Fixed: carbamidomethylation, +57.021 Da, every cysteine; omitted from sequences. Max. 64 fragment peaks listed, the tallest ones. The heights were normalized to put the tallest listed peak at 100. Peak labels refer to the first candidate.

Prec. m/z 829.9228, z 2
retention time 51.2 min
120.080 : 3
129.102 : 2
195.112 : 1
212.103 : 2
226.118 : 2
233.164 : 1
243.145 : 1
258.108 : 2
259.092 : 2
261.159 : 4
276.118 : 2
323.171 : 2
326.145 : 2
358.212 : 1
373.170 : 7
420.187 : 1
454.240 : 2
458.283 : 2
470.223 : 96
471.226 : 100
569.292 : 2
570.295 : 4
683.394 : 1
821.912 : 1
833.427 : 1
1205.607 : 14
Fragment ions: 833.427 (y8) | 1205.607 (y11 +PFQ) | 212.103 (b2 +PN) | 326.145 (b3 +N) | 454.240 (b4 +K) | 120.080 (imm F)
Best hit: PNNKPFQCAGVALSR
Probability: 85%
Modified residues: only the fixed ones
Precursor mass error: -2.9 ppm
Share of listed intensity explained: 9%
Backbone bonds with an ion: 4 of 14
Peptide ends: one end was not made by the enzyme
Residues whose order the peaks leave open: P1-N2, P5-Q7, C8-R15

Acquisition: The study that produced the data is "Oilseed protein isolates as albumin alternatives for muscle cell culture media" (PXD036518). Experimental condition: organism: Glycine max; material: soybean protein isolate; extract: alkaline extraction, acid precipitation, soluble at pH 7.2, ultrafiltration 3 kDa. Digestion enzyme: trypsin. Spectra were acquired by HCD fragmentation; the instrument was Orbitrap Exploris 480.